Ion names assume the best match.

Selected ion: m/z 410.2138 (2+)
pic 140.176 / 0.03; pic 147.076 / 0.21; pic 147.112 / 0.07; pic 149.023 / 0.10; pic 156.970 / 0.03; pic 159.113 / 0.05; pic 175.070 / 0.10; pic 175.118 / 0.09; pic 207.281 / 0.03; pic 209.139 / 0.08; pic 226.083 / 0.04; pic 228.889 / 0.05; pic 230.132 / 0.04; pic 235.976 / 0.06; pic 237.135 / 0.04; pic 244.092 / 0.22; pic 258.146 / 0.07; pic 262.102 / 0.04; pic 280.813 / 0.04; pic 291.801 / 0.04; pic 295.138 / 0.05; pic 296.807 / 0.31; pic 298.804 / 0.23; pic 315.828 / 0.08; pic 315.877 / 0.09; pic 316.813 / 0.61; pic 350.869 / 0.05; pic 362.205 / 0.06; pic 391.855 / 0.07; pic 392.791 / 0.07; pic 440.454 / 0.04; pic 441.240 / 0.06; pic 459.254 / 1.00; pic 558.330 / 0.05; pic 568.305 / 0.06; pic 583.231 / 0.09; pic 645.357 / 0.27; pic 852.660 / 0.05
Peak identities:
m/z 147.112: y1
m/z 362.205: y3
m/z 459.254: y4
m/z 230.132: y4^2
m/z 558.330: y5
m/z 645.357: y6
m/z 175.070: b2
m/z 262.102: b3
m/z 258.146: y2-NH3
m/z 441.240: y4-H2O
m/z 244.092: b3-H2O
m/z 147.076: a2
Peptide call: SSSVPSQK
Estimated probability: 0.99
Modified residues: none
Precursor error: -0.4 ppm
Matched intensity: 47%
Measured neutral mass: 818.413 Da
Stretches of unproven order: S6-Q7

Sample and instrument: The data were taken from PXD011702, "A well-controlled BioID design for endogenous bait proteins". Species: Homo sapiens. Experimental condition: strain: HCT116; material: cells; treatment: doxorubicin and biotin; dose: doxorubicin 1 µM; biotin 50 µM; time: 24 h; medium: McCoy's 5A with dialyzed FBS; extract: streptavidin enrichment of biotinylated proteins. Cleavage enzyme: trypsin. Spectra were acquired on Q Exactive. Processing: isotope clusters collapsed and converted to charge 1; other peaks left as measured.